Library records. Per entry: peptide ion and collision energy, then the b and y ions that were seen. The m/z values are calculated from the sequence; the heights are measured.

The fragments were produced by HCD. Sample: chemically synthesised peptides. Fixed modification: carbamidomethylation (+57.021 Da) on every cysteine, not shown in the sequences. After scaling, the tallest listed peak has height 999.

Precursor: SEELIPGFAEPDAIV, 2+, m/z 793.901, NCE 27
217.082 116 b2
231.170 74 y2
346.124 391 b3
459.209 693 b4
514.287 157 y5
572.293 220 b5
643.330 34 y6
873.435 34 b8
944.472 37 b9
1015.509 999 y10
1128.594 34 y11
1356.632 76 b13

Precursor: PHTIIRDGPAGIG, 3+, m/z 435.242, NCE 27
189.123 35 y2
235.119 271 b2
246.145 5 y3
336.167 19 b3
359.722 2 b6^2+
417.235 6 b7^2+
445.746 123 b8^2+
449.251 6 b4
494.272 20 b9^2+
529.791 127 b10^2+
535.304 33 y11^2+
558.301 999 b11^2+
562.335 3 b5
614.844 30 b12^2+
833.463 3 b7
890.484 23 b8
1115.596 25 b11

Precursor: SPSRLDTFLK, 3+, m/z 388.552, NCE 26
147.113 230 y1
185.092 64 b2
204.136 11 y3^2+
214.616 19 b4^2+
260.197 103 y2
328.672 11 b6^2+
379.196 7 b7^2+
407.265 31 y3
428.225 10 b4
446.766 20 y7^2+
490.282 999 y8^2+
508.313 120 y4
538.809 800 y9^2+
623.340 27 y5
656.336 20 b6
736.424 21 y6
757.384 47 b7
904.452 60 b8